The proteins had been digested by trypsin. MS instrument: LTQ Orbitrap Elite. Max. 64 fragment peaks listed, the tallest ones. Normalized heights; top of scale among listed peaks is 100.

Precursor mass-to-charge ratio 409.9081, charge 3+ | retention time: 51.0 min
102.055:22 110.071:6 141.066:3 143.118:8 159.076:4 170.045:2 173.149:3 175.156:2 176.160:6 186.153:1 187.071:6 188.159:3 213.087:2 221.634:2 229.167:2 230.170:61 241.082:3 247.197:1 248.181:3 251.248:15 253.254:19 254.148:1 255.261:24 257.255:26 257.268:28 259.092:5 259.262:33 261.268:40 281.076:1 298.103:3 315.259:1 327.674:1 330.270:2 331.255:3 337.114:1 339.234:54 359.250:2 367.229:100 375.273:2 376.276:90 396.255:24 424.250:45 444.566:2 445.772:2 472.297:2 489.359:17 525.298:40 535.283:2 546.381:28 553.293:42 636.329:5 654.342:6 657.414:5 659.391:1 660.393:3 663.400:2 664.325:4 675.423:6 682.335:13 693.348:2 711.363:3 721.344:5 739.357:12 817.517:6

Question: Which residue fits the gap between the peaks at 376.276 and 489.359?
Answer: The residue mass of leucine or isoleucine (L/I) is 113.084, which matches the gap of 113.083.

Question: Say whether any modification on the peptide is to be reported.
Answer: Yes - a TMT 6/10/11-plex tag on the N-terminus and a TMT 6/10/11-plex tag on K7.

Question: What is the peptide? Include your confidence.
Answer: {"(+229.16)-HGEEGLK(+229.16)": "99%"}

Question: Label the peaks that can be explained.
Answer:
* 367.229 = b1
* 376.276 = y1
* 230.170 = cleaved tag
* 339.234 = a1
* 424.250 = b2
* 553.293 = b3
* 525.298 = a3
* 546.381 = y3
* 396.255 = a2
* 102.055 = immonium E
* 489.359 = y2
* 682.335 = b4
* 739.357 = b5
* 675.423 = y4
* 187.071 = GE internal
* 654.342 = a4
* 110.071 = immonium H
* 721.344 = b5-H2O
* 657.414 = y4-H2O
* 259.092 = EE internal
* 159.076 = GE-CO internal
* 664.325 = b4-H2O
* 241.082 = EE-H2O internal
* 711.363 = a5
* 359.250 = y1-NH3
* 535.283 = b3-H2O

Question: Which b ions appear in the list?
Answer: b1, b2, b3, b4 and b5.

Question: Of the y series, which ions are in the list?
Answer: y1, y2, y3 and y4.